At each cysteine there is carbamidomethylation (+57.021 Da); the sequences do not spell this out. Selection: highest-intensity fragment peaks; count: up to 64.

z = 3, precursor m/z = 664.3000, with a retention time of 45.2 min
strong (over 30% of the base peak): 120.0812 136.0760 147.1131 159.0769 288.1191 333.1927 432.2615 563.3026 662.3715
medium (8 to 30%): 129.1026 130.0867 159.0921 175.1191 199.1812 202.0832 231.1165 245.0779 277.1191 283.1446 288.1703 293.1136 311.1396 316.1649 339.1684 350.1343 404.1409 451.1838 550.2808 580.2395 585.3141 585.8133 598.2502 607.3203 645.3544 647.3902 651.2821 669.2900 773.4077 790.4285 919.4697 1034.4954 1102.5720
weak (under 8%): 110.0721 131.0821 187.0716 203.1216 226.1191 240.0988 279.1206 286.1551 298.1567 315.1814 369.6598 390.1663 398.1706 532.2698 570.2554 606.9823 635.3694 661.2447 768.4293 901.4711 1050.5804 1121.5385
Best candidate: TGEYFASGGSDEQVMVWK
P(correct): 0.99
Lower-ranked matches: none close
Calculated monoisotopic mass: 1989.8778 Da
Error: +0.2 ppm
Bonds covered: 14 of 17
Source protein: POC1 centriolar protein homolog A (POC1A, Q8NBT0)
Location: 282-299
Organism: Homo sapiens
Order not fixed by the main ion series: T1-G2, S7-G9
Identified fragments:
ion	m/z
imm. F	120.08
y1-18	129.10
y1-17	130.09
a2	131.08
imm. Y	136.08
y1	147.11
b2	159.08
imm. W	159.09
GE internal	187.07
SGG internal	202.08
VM-28 internal	203.12
VM internal	231.12
DE internal	245.08
YF-28 internal	283.14
VW internal	286.16
b3	288.12
EY internal	293.11
YF internal	311.14
y2-18	315.18
y2-17	316.16
y2	333.19
GEY internal	350.13
y3	432.26
b4	451.18
y4	563.30
a5	570.26
b5-18	580.24
b5	598.25
b6-18	651.28
y5	662.37
b6	669.29
y6-17	773.41
y6	790.43
y7	919.47
y8	1034.50
y9	1121.54

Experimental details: Organism of origin: Homo sapiens. Digestion: trypsin. Fragmentation was done with HCD.